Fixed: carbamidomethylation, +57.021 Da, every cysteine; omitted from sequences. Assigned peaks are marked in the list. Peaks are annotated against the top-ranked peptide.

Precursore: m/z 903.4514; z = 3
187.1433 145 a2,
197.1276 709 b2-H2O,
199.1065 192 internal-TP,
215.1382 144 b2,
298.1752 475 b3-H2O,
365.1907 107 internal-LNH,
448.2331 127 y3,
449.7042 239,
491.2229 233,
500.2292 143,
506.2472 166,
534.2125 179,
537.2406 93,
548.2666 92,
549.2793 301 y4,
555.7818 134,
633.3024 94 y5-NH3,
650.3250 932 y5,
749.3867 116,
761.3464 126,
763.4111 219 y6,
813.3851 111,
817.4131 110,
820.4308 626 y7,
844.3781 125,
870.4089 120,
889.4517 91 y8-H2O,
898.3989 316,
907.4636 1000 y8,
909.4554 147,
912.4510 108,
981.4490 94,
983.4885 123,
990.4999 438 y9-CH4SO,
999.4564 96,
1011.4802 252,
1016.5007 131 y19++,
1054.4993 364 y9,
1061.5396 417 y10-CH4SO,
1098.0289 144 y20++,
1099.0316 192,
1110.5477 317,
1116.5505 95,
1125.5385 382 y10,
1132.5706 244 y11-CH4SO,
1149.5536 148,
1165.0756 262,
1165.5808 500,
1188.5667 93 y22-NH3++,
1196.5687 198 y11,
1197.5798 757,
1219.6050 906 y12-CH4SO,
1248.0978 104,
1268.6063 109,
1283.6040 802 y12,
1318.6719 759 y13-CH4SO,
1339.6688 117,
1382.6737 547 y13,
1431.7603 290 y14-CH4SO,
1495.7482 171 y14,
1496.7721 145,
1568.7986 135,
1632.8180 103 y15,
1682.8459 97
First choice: LTTPTYGDLNHIVSAAM[Oxidation]SGITTCLR (prob. 50%); else LTTPTYGDLNHLVSAAM[Oxidation]SGITTCLR (prob. 50%)
Mass alone cannot separate the I and L versions.
Neutral mass: 2707.332 Da

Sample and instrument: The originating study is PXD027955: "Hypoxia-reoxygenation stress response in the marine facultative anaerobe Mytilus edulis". Source organism: Mytilus edulis. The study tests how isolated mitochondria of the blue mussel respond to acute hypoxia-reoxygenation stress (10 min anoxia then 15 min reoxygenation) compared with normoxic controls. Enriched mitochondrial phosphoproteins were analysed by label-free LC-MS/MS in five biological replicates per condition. Experimental condition: material: digestive gland mitochondria; extract: phosphoprotein enrichment; treatment: normoxic control. Proteolytic enzyme: trypsin. MS instrument: Q Exactive.